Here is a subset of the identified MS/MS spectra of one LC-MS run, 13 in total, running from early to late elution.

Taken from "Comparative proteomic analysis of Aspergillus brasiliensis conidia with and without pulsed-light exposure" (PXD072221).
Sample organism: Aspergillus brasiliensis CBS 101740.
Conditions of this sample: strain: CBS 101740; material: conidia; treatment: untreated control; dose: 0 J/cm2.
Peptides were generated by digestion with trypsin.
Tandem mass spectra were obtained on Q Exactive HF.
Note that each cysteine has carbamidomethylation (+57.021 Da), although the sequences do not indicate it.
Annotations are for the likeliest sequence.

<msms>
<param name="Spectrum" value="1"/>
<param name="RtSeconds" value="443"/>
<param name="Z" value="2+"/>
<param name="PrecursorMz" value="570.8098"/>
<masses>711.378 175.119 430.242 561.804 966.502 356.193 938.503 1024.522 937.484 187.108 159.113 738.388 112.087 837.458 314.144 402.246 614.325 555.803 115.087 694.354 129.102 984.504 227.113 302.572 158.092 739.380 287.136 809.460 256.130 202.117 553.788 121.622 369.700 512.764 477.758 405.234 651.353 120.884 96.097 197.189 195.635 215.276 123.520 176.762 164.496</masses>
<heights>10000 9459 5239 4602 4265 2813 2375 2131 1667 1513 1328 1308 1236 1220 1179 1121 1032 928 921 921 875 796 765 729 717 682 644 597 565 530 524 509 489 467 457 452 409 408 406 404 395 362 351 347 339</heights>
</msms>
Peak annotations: 175.119 y1 | 614.325 y5 | 711.378 y6 | 356.193 y6++ | 477.758 y8++ | 187.108 b2 | 430.242 b4 | 738.388 b7 | 369.700 b7++ | 837.458 b8 | 966.502 b9 | 158.092 y1-NH3 | 287.136 y2-NH3 | 694.354 y6-NH3 | 937.484 y8-NH3 | 1024.522 y9-NH3 | 512.764 y9-NH3++ | 256.130 b3-H2O | 159.113 a2 | 402.246 a4 | 809.460 a8 | 938.503 a9 | 561.804 precursor-H2O++ | 112.087 R-NH3 immonium
Top candidate: VSSRPPNVER
Probability: 99%

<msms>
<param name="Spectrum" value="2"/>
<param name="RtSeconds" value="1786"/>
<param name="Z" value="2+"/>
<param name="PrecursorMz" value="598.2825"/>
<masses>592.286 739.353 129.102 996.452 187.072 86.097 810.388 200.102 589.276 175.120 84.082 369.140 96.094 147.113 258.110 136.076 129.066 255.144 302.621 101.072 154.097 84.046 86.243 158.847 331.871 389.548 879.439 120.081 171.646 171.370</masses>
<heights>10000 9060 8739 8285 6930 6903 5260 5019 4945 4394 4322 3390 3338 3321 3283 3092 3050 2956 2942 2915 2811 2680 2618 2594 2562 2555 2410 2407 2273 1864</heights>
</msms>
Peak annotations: 175.120 y1 | 592.286 y6 | 739.353 y7 | 810.388 y8 | 996.452 y10 | 200.102 b2 | 369.140 b4-NH3 | 101.072 a1 | 589.276 precursor-H2O++ | 129.066 internal AG | 187.072 internal GE | 258.110 internal AGE | 84.046 E-H2O immonium | 120.081 F immonium
Top candidate: QAGEAFGAAMSR
Probability: 90%

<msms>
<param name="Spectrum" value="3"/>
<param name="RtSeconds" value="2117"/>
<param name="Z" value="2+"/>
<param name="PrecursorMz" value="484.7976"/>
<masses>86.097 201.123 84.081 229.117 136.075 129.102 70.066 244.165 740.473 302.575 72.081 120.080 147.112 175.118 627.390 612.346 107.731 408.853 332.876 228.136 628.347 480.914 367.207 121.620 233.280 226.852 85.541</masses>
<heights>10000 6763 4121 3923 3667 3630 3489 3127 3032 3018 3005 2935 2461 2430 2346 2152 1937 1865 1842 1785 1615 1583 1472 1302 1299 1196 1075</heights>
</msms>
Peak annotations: 147.112 y1 | 244.165 y2 | 627.390 y5 | 740.473 y6 | 229.117 b2 | 612.346 b5 | 129.102 y1-H2O | 201.123 a2 | 228.136 internal LN | 70.066 P immonium | 84.081 K-NH3 immonium | 86.097 L/I immonium
Top candidate: DLLNRIPK
Probability: 98%

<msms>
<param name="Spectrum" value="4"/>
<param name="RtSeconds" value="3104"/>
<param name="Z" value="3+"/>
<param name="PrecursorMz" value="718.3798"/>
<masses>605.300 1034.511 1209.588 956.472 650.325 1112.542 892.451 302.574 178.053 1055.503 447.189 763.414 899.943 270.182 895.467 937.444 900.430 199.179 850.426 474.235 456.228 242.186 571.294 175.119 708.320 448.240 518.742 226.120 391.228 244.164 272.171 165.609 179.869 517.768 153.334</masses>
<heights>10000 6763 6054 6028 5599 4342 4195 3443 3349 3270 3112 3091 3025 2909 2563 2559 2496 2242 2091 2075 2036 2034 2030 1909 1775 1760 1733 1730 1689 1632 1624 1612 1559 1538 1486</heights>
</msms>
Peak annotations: 850.426 y7 | 1034.511 y9 | 956.472 y17++ | 242.186 b2
Top candidate: IKLVQGDLDHPSEIFENAK
Probability: 90%

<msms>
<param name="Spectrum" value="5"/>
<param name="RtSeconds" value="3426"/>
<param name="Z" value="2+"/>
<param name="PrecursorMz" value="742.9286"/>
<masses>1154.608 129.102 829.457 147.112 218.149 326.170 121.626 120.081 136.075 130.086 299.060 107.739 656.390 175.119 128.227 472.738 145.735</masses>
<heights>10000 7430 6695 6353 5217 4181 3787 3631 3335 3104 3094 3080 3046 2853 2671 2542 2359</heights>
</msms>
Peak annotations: 147.112 y1 | 218.149 y2 | 656.390 y6 | 829.457 b7 | 1154.608 b10 | 129.102 y1-H2O | 130.086 y1-NH3 | 326.170 internal PLD | 136.075 Y immonium
Top candidate: RPGLYLEPLDLAK
Probability: 90%

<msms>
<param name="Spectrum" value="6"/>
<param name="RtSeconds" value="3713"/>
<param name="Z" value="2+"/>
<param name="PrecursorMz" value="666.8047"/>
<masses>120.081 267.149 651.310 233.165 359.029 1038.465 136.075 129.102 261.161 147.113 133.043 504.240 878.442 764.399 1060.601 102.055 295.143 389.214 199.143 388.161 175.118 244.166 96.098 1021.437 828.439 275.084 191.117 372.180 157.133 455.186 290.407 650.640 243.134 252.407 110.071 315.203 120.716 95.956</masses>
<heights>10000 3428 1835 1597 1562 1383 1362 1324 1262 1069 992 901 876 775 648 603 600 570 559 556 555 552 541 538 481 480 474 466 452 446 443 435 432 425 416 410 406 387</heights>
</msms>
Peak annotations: 147.113 y1 | 389.214 y3 | 504.240 y4 | 651.310 y5 | 764.399 y6 | 878.442 y7 | 1038.465 y8 | 295.143 b2 | 129.102 y1-H2O | 1021.437 y8-NH3 | 267.149 a2 | 233.165 internal LF-CO | 261.161 internal LF | 388.161 internal CNL | 120.081 F immonium | 133.043 C(cam) immonium
Top candidate: FFCNLFDNQK
Probability: 99%

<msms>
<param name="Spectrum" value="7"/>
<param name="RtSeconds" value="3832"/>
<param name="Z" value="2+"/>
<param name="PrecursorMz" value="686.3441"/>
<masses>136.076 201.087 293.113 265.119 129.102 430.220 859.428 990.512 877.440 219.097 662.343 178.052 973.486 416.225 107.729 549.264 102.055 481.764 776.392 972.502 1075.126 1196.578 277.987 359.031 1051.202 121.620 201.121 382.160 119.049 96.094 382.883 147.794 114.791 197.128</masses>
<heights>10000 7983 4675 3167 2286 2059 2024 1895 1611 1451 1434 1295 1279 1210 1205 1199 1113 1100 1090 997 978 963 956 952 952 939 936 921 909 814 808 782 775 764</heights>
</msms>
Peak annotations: 219.097 y2 | 382.160 y3 | 549.264 b5 | 662.343 b6 | 776.392 b7 | 877.440 b8 | 990.512 b9 | 201.087 y2-H2O | 1196.578 y10-NH3 | 859.428 b8-H2O | 430.220 b8-H2O++ | 972.502 b9-H2O | 973.486 b9-NH3 | 265.119 internal YE-CO | 293.113 internal YE | 102.055 E immonium | 136.076 Y immonium
Top candidate: ASKDFLNTLYEA
Probability: 99%

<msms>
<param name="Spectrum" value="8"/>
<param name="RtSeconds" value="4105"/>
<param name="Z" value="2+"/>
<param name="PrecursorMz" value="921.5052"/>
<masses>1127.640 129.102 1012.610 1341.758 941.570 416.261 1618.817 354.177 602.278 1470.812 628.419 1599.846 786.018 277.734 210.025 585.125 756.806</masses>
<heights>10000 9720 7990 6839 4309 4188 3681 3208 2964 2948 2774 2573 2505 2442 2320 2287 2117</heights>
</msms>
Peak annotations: 416.261 y4 | 628.419 y6 | 941.570 y9 | 1012.610 y10 | 1127.640 y11 | 1341.758 y13 | 1470.812 y14 | 1599.846 y15 | 602.278 b6 | 354.177 b4-H2O
Top candidate: GGKEETLDADVVLVAIGR
Probability: 99%

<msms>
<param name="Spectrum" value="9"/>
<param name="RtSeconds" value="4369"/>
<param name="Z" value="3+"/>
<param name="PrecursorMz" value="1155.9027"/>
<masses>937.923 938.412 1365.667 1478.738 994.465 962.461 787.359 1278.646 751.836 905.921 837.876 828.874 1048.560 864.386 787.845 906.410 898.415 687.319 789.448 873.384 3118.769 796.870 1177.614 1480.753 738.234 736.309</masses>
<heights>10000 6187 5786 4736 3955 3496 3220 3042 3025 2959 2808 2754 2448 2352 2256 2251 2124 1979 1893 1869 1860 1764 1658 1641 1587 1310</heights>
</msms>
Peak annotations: 789.448 y8 | 1048.560 y11 | 1177.614 y12 | 1278.646 y13 | 1365.667 y14 | 898.415 b8 | 687.319 b12++ | 751.836 b13++ | 787.359 b14++ | 837.876 b15++ | 873.384 b16++ | 937.923 b17++ | 994.465 b18++ | 828.874 b15-H2O++ | 864.386 b16-H2O++
Top candidate: RGETHM[Oxidation]AVSM[Oxidation]LQEATAEILSTETSATQLSAAAK
Probability: 90%

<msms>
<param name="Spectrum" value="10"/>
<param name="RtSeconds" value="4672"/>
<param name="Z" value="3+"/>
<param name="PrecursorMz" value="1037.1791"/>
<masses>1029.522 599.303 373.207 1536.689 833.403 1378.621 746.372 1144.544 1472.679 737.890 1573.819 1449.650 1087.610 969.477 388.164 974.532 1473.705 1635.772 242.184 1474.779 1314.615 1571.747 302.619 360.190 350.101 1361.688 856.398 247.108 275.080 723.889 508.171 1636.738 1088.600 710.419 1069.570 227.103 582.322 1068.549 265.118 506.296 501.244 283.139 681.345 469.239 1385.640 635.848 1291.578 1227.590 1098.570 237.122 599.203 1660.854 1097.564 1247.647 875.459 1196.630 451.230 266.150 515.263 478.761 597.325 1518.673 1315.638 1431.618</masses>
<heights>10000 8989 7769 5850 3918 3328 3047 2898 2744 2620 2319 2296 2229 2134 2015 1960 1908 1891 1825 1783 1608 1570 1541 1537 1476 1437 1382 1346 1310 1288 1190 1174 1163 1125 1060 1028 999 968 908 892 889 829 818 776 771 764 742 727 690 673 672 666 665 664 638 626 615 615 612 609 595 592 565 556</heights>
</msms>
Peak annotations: 373.207 y3 | 599.303 y5 | 746.372 y6 | 833.403 y7 | 1029.522 y9 | 515.263 y9++ | 1144.544 y10 | 1291.578 y11 | 1378.621 y12 | 1449.650 y13 | 1536.689 y14 | 1635.772 y15 | 265.118 b2 | 506.296 b4 | 875.459 b8 | 974.532 b9 | 1087.610 b10 | 1247.647 b11 | 1361.688 b12 | 681.345 b12++ | 1474.779 b13 | 737.890 b13++ | 1573.819 b14 | 1660.854 b15 | 1227.590 y11-CH4SO | 1314.615 y12-CH4SO | 1472.679 y14-CH4SO | 1518.673 y14-H2O | 1571.747 y15-CH4SO | 247.108 b2-H2O | 360.190 b3-H2O | 478.761 b9-H2O++ | 237.122 a2 | 227.103 internal PE | 242.184 internal LK | 275.080 internal CN | 283.139 internal PGQ | 350.101 internal SM[Oxidation]D | 388.164 internal LCN | 469.239 internal PGQSV | 501.244 internal LCNL | 582.322 internal PGQSVL
Top candidate: YTLKPGQSVLCNLVSASM[Oxidation]DPVSFPEPEK
Probability: 99%

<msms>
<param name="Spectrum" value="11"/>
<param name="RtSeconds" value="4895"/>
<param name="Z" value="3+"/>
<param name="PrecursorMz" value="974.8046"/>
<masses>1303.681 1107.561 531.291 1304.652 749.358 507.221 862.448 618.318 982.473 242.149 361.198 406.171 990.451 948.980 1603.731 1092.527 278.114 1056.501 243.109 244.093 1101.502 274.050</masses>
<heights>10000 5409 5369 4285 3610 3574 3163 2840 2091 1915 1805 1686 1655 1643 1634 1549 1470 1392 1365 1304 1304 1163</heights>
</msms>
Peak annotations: 531.291 y4 | 618.318 y5 | 749.358 y6 | 862.448 y7 | 1107.561 y10 | 1303.681 y12 | 278.114 b2 | 406.171 b3 | 507.221 b4 | 990.451 b9 | 1101.502 b10-NH3 | 242.149 internal IQ | 243.109 internal NQ
Top candidate: YNQTPTDGIQIQEMPVSSAIMSPWTK
Probability: 90%

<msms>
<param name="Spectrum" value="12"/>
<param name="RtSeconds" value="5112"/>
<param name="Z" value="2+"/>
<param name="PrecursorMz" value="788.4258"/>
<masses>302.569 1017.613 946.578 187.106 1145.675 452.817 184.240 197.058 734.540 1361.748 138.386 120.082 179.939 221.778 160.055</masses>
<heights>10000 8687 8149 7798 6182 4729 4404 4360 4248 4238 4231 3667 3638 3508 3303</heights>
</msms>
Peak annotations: 946.578 y8 | 1017.613 y9 | 1145.675 y10 | 1361.748 y12 | 187.106 a2
Top candidate: DVDTQATVMTLLLR
Probability: 90%

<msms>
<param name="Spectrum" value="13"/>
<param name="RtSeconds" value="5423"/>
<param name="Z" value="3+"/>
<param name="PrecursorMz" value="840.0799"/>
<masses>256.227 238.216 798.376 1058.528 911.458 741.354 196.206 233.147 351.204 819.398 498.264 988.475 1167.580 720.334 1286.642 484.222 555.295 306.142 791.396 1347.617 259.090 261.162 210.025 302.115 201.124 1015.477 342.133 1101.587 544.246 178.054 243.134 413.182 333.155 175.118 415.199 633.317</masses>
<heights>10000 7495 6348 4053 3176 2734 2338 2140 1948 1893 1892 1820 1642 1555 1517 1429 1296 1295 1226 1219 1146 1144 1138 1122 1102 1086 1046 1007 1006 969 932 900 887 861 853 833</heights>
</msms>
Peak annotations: 351.204 y3 | 498.264 y4 | 555.295 y5 | 741.354 y7 | 798.376 y8 | 911.458 y9 | 1058.528 y10 | 1286.642 y12 | 333.155 b3 | 988.475 b10 | 1347.617 b13 | 413.182 b4-NH3 | 484.222 b5-NH3 | 261.162 internal IF
Top candidate: QGFPAITDTGIMDIFLGGEGFGFK
Probability: 90%